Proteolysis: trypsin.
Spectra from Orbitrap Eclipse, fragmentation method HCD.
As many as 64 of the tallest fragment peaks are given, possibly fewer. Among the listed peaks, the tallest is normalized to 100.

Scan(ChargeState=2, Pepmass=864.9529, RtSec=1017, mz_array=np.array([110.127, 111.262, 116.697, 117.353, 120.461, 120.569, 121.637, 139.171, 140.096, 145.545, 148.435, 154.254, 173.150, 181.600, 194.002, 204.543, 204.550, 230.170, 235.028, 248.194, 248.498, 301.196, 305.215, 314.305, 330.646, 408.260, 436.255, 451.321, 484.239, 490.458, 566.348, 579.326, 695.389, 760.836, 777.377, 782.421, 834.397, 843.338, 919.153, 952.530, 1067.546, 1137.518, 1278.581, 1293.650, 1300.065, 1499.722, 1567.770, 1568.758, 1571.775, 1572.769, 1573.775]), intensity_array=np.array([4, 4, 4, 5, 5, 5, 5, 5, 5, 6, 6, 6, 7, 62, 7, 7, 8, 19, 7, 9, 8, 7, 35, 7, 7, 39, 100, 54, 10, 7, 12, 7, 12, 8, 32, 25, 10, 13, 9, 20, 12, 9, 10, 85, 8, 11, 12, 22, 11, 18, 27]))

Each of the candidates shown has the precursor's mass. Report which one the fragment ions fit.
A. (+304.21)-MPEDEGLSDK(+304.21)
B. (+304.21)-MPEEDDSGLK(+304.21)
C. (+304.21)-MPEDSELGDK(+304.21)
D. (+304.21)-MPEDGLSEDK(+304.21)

Answer: D, (+304.21)-MPEDGLSEDK(+304.21). The matched b and y ions number 8 for A, 5 for B, 8 for C and 11 for D.

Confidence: 99%
Ion assignments: 305.215 [whole tag] | 408.260 [a1] | 436.255 [b1] | 451.321 [y1] | 566.348 [y2] | 695.389 [y3] | 777.377 [b4] | 782.421 [y4] | 834.397 [b5] | 952.530 [y6] | 1067.546 [y7] | 1278.581 [b9] | 1293.650 [y9]